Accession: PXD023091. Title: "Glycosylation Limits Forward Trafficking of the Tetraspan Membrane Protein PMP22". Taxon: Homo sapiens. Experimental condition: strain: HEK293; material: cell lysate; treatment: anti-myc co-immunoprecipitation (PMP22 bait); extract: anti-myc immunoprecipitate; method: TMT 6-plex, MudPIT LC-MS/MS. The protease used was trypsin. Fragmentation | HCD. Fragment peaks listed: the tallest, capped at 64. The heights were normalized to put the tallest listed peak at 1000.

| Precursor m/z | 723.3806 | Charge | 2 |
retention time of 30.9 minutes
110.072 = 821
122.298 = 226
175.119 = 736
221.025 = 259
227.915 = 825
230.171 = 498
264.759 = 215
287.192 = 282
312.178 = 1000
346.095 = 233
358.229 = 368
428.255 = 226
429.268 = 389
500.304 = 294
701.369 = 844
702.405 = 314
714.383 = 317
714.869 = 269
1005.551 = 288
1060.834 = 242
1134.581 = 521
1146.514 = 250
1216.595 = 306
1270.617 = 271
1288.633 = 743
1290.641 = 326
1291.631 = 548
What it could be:
#1 [+229.1629]-GAAATTTTTEHR [almost certain]
PTMs: a TMT 6/10/11-plex tag on the N-terminus
Molecular formula: C56[13C]4H101N18[15N]O22
Monoisotopic mass: 1444.7473 Da
Mass error: -0.5 ppm
Explained intensity: 53%
Bond coverage: 8 of 11
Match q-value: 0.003
Protein: Serine/threonine-protein kinase WNK1 (WNK1, Q9H4A3)
Protein's organism: Homo sapiens
Neutral mass: 1444.747 Da
Matched peaks:
110.072,H immonium
175.119,y1
230.171,tag ion
287.192,b1
312.178,y2
358.229,b2
429.268,b3
500.304,b4
702.405,b6
714.383,precursor-H2O^2+
714.869,precursor-NH3^2+
1005.551,b9
1134.581,b10